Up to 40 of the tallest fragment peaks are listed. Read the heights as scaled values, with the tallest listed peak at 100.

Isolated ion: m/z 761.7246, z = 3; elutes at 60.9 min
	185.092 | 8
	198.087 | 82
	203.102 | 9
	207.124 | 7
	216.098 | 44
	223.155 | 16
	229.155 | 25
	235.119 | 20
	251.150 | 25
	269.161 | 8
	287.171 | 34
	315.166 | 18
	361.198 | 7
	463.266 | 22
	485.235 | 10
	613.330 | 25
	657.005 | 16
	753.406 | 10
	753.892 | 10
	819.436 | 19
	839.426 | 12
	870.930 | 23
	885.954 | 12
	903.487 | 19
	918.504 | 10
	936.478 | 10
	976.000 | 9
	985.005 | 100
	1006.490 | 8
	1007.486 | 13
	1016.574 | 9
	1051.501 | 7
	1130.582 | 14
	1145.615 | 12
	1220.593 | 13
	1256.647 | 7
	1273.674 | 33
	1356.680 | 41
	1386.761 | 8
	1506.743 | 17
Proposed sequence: GSAVPTTGQKPEPDVGGLEPHPI - 90%
PTMs: none
Theoretical neutral mass: 2282.1543 Da
Explained intensity: 66%
Bonds covered: 10 of 22
Observed mass: 2282.152 Da
Residues the ladder does not order: G1-A3, T7-K10, P11-E12, P13-D14, G16-E19, P20-H21, P22-I23
Ion assignments: [(185.09, "int TT-H2O"), (198.09, "b3-H2O"), (203.10, "int TT"), (207.12, "int PH-CO"), (216.10, "b3"), (229.16, "y2"), (235.12, "int PH"), (287.17, "a4"), (315.17, "b4"), (463.27, "y4"), (485.24, "int PTTGQ"), (613.33, "int PTTGQK"), (819.44, "y8"), (885.95, "y17^2"), (918.50, "y9"), (936.48, "y18^2"), (976.00, "y19-H2O^2"), (985.01, "y19^2"), (1130.58, "y11"), (1356.68, "y13")]

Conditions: Material from Methylocystis hydrogenophila was analysed. Sample details: strain: SC2; material: cells. enzyme=trypsin. The instrument in this experiment was Q Exactive.